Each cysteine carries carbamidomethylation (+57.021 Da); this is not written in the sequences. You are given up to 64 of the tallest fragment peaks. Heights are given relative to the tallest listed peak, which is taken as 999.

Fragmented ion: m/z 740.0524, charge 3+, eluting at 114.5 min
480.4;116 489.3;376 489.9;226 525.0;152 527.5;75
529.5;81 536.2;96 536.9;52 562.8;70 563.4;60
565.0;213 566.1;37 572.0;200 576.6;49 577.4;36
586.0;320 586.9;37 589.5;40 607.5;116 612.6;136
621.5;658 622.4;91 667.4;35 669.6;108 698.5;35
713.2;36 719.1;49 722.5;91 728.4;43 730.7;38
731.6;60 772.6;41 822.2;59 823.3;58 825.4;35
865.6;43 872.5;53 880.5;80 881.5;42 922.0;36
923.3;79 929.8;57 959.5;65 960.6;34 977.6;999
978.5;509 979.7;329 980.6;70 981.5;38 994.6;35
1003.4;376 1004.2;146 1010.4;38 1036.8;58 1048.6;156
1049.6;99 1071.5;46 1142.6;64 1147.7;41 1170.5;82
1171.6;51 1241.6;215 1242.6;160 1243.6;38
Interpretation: LM(+15.99)ISDSHISAVAPGTFSDLIK [confident, 99%]
Modifications: oxidation on M2
Molecular formula: C98H160N24O32S
Monoisotopic mass: 2217.1351 Da
Intensity explained: 55%
Backbone bonds with an ion: 6 of 20
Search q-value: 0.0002
Taxon: Homo sapiens
Stretches of unproven order: L1-A10, F16-K21
Fragment assignments: y9 = 977.6 | b12++ = 621.5 | y9 iso1 = 978.5 | y9++ = 489.3 | b11++ = 586.0 | b12 = 1241.6 | b12 iso1 = 1242.6 | y10 = 1048.6 | y10++ = 525.0 | b12-H2O++ = 612.6 | y10 iso1 = 1049.6 | b10++ = 536.2 | y6 = 722.5 | b11 = 1170.5 | y8 = 880.5 | y9-H2O = 959.5 | b11 iso1 = 1171.6 | b10 = 1071.5 | y8 iso1 = 881.5 | y11 = 1147.7 | b14++ = 698.5

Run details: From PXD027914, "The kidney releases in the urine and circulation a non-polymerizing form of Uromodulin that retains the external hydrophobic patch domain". The sample was obtained from Homo sapiens. Conditions of this sample: method: Orbitrap Fusion Lumos, trypsin digest, CID. Enzymatic digestion was performed using trypsin. Fragmentation by CID. MS2 resolution: low (0.5 m/z tolerance).